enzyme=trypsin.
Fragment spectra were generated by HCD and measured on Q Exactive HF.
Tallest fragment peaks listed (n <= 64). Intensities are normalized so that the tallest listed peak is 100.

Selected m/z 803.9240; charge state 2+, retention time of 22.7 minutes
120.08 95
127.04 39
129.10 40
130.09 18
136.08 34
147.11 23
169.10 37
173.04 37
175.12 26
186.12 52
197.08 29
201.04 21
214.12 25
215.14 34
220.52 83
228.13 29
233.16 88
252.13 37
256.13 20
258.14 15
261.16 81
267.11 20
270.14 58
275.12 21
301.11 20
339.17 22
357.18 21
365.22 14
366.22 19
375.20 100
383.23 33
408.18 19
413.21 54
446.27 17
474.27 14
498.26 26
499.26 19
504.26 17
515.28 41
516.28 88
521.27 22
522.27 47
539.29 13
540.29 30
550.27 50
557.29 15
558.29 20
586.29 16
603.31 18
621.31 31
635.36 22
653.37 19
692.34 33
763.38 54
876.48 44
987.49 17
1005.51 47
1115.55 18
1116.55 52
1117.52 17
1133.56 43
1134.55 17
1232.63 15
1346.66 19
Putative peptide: FLNVQELAAAHHEK
Confidence: confident
Theoretical neutral mass: 1605.8263 Da
Cleavages seen: 11 of 13
Neutral mass: 1605.833 Da
Order not fixed by the main ion series: F1-L2, H12-E13
Matched peaks: 120.08 = imm(F) | 129.10 = y_1-H2O | 130.09 = y_1-NH3 | 147.11 = y_1 | 186.12 = internal NV-CO | 214.12 = internal NV | 228.13 = internal LN | 233.16 = a_2 | 258.14 = y_2-H2O | 261.16 = b_2 | 267.11 = internal HE | 275.12 = internal HH | 339.17 = internal VQE-H2O | 357.18 = internal VQE | 375.20 = b_3 | 413.21 = y_3 | 446.27 = a_4 | 474.27 = b_4 | 550.27 = y_4 | 558.29 = y_10-H2O²⁺ | 621.31 = y_5 | 692.34 = y_6 | 763.38 = y_7 | 876.48 = y_8 | 987.49 = y_9-H2O | 1005.51 = y_9 | 1115.55 = y_10-H2O | 1116.55 = y_10-NH3 | 1133.56 = y_10 | 1232.63 = y_11 | 1346.66 = y_12